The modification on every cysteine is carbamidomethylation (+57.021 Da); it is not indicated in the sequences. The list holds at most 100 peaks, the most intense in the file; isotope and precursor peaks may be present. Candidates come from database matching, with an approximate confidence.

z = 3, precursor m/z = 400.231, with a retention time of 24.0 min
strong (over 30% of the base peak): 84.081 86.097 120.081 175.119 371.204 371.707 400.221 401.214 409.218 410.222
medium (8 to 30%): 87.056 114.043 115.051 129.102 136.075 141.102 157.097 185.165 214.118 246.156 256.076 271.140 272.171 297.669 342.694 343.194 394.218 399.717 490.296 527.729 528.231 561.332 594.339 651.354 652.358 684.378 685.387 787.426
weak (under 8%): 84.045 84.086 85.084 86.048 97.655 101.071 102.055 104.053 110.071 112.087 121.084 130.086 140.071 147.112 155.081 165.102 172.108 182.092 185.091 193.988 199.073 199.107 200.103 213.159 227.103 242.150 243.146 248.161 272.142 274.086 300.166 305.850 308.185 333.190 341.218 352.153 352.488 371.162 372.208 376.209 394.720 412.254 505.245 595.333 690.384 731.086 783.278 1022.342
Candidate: VIQAPEAK(gg)TK - high, 99%
Modifications: a diglycine remnant of ubiquitin on K8; Chemical formula: C52H91N15O17; Calculated monoisotopic mass: 1197.6717 Da; Matched intensity: 26%; Cleavages seen: 8 of 9; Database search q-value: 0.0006; Protein: Importin-5 (Ipo5, Q8BKC5); Precursor neutral mass: 1197.671 Da
Peak annotations: 84.081 = immonium K-NH3, 86.097 = immonium L/I, 185.165 = a2, 129.102 = y1-H2O, 394.218 = y6++, 787.426 = y6, 561.332 = y4, 272.171 = y4-H2O++, 490.296 = y3, 102.055 = immonium E, 147.112 = y1, 248.161 = y2, 84.045 = immonium E-H2O, 412.254 = b4, 394.720 = y6++ isotope, 130.086 = y1-NH3, 213.159 = b2, 690.384 = y5, 101.071 = immonium Q, 341.218 = b3, 85.084 = immonium K-NH3 isotope

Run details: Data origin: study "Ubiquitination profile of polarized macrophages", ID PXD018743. In terms of species, the sample is from Mus musculus. Sample conditions: material: macrophages; treatment: interleukin-4; extract: K-ε-GG ubiquitin remnant peptide enrichment. The enzyme used for digestion was trypsin. Precursors were fragmented using HCD; instrument: Q Exactive.